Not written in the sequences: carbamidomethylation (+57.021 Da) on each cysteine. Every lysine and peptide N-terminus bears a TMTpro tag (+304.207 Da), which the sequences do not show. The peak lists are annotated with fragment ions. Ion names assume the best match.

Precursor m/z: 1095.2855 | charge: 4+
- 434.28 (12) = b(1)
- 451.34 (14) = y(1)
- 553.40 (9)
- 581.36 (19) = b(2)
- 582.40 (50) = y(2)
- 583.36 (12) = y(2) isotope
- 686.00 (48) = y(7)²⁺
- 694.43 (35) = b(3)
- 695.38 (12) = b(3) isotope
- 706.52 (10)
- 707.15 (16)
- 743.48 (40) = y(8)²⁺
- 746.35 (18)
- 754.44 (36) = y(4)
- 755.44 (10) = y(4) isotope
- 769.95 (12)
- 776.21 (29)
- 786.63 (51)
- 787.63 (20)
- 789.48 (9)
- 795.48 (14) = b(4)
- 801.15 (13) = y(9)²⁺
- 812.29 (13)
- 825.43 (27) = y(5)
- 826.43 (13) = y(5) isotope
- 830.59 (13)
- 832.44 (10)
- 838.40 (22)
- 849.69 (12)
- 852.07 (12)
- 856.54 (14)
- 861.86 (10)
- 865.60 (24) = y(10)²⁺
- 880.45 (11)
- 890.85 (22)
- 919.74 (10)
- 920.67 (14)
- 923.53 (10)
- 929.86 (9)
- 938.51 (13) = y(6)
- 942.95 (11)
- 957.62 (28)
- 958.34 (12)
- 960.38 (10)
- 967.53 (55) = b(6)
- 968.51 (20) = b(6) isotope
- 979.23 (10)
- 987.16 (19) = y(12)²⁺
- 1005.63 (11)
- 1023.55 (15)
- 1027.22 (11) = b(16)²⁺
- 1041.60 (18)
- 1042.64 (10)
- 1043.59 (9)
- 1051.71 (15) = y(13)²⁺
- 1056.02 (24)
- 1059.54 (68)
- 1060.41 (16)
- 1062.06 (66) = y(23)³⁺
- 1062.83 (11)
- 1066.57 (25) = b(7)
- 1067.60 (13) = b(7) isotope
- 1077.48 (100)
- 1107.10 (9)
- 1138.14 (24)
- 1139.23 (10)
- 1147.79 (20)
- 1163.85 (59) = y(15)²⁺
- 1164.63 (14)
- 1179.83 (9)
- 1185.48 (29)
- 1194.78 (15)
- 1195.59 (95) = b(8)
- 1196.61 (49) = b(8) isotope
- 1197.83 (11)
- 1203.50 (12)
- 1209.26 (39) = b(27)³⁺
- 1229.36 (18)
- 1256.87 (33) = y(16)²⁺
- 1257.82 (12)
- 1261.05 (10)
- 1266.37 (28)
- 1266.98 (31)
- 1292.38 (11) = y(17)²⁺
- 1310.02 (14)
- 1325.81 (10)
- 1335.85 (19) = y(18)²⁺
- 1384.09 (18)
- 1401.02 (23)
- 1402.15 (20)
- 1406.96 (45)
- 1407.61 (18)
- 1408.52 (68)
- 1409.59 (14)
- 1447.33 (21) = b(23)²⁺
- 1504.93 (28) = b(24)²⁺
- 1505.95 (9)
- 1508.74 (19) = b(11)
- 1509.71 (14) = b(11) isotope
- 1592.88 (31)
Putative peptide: EFITGDVEPTDAESAWHSENEEDDKLAGDMK [0.99]
Mods: only the fixed ones; Elemental formula: C170[13C]21H292N40[15N]6O68S; Mass error: +1.7 ppm; Bond coverage: 23 of 30; Neutral mass: 4377.113 Da; Order taken from the database: G5-D6, P9-D11, A12-E13, H17-S18, N20-E21, G28-D29

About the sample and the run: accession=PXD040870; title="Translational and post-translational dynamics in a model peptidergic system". Derived from Rattus norvegicus. Sample conditions: strain: Sprague Dawley; material: supraoptic nucleus (neuronal cell bodies); group: treatments mixed within TMT plex: control and 48 h water deprivation; fraction: 13. Digestion of the proteins employed trypsin. MS2 spectra: CID, acquired on Orbitrap Fusion Lumos. Fragment tolerance: 0.5 m/z.